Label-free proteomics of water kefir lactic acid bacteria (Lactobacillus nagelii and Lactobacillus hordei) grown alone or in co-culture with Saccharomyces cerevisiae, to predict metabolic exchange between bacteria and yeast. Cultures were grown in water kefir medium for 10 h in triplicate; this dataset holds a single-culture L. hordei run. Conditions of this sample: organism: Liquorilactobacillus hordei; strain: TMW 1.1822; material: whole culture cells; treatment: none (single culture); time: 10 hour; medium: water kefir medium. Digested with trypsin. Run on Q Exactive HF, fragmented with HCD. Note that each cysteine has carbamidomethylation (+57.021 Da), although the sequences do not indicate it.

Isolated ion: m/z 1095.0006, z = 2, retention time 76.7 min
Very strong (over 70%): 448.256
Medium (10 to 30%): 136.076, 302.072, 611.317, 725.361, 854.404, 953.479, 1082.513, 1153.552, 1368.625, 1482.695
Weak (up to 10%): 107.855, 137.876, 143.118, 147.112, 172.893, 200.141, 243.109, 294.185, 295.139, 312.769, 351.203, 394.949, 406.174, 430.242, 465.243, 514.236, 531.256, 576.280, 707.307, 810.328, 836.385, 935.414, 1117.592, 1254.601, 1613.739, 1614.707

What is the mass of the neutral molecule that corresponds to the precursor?
Take the m/z, subtract 1.00728, multiply what remains by 2, and you get 2187.987 Da.

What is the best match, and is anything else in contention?
GIYGGQMNNTAEVENYPGFK - 0.99

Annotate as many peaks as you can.
ion	m/z
imm Y	136.076
a2	143.118
y1	147.112
internal-GGQ	243.109
y2	294.185
y3	351.203
internal-YGGQ	406.174
y4-H2O	430.242
y4	448.256
b6	576.280
y5	611.317
b7	707.307
y6	725.361
y7-H2O	836.385
y7	854.404
b9	935.414
y8	953.479
y9	1082.513
y10	1153.552
y11	1254.601
y12	1368.625
y13	1482.695
y14	1613.739

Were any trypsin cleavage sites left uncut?
No missed sites.

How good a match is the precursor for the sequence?
The calculated m/z comes out at 1095.0020, for an error of -1.3 ppm.